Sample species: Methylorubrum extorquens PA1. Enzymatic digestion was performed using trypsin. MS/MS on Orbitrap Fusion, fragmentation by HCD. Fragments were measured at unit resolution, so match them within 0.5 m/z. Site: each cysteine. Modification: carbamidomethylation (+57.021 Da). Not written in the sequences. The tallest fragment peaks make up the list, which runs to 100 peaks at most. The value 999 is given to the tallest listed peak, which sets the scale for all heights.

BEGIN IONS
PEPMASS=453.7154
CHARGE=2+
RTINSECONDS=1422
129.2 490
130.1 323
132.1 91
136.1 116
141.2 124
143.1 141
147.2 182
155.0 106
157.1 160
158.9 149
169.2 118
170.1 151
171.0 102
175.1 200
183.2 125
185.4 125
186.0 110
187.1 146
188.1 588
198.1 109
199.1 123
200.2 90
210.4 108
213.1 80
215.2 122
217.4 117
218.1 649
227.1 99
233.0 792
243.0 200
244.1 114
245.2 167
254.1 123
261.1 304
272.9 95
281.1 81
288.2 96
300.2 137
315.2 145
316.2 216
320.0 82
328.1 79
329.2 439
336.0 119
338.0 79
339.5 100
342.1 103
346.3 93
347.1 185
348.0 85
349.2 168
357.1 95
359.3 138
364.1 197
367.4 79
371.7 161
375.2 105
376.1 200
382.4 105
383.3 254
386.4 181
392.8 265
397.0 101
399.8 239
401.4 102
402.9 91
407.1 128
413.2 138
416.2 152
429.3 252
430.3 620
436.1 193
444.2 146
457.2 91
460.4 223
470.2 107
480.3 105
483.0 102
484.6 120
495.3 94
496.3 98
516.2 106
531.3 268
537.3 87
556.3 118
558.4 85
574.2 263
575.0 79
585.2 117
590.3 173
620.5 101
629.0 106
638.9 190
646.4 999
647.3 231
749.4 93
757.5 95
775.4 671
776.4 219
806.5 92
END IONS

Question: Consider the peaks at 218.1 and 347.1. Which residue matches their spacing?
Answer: Measured gap 129.0 versus residue mass 129.0: a match to glutamate (E).

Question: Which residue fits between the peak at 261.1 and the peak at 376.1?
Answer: A gap of 115.0 fits aspartate (D), residue mass 115.0.

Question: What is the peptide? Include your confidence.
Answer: MEDALEAK (firm, 99%)

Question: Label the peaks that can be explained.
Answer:
mz,ion
147.2,y1
218.1,y2
233.0,a2
261.1,b2
329.2,y3-H2O
347.1,y3
376.1,b3
531.3,y5
646.4,y6
647.3,y6 isotope
775.4,y7
776.4,y7 isotope